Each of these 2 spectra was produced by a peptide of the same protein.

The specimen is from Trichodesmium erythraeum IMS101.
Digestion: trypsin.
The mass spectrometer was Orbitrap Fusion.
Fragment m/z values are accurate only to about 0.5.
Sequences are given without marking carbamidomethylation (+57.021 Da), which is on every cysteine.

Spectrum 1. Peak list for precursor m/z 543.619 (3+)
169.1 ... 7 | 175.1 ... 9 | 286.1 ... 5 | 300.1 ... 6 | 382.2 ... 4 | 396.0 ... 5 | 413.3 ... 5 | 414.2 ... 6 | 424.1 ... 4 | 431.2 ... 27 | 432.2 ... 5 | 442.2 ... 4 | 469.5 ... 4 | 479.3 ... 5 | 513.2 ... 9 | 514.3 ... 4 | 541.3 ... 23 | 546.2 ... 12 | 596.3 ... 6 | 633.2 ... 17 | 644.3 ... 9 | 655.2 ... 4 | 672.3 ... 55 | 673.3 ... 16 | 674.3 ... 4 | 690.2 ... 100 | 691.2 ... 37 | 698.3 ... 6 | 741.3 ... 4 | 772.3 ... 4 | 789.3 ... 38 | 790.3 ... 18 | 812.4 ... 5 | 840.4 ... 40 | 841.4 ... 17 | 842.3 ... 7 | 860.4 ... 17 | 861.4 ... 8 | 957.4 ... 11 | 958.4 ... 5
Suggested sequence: KIAEVMPAVGSDQQR
Posterior probability: 0.99
Interpreted peaks:
175.1: y1
286.1: y2-NH3
431.2: y3
432.2: y3 isotope
442.2: b4
479.3: y9++
513.2: a5
541.3: b5
546.2: y4
633.2: y5
644.3: a6
672.3: b6
690.2: y6
691.2: y6 isotope
772.3: y7-NH3
789.3: y7
790.3: y7 isotope
840.4: b8
841.4: b8 isotope
860.4: y8
861.4: y8 isotope
957.4: y9
958.4: y9 isotope

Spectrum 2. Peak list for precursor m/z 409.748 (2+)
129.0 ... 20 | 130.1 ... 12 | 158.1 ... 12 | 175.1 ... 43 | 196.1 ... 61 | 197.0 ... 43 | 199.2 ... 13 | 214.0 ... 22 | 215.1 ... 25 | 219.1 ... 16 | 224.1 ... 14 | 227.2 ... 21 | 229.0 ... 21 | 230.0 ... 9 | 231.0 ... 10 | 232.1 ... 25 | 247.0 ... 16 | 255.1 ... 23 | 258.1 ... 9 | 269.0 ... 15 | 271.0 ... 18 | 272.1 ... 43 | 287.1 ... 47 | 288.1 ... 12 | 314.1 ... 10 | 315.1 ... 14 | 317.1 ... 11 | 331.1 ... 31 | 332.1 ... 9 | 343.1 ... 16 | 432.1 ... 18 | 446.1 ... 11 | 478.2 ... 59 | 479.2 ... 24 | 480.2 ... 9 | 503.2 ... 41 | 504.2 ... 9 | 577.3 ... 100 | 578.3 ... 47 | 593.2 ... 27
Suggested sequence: QIVFVGR
Posterior probability: 0.99
Interpreted peaks:
175.1: y1
214.0: a2 or y2-H2O
224.1: b2-H2O
232.1: y2
314.1: y3-NH3
331.1: y3
478.2: y4
479.2: y4 isotope
577.3: y5
578.3: y5 isotope

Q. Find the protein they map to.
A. N-acyl-D-glucosamine 2-epimerase (Tery_5018, Q10UZ4).

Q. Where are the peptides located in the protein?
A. QIVFVGR (91-97), KIAEVMPAVGSDQQR (401-415).

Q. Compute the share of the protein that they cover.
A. That is 22 of 606 residues, so 4%.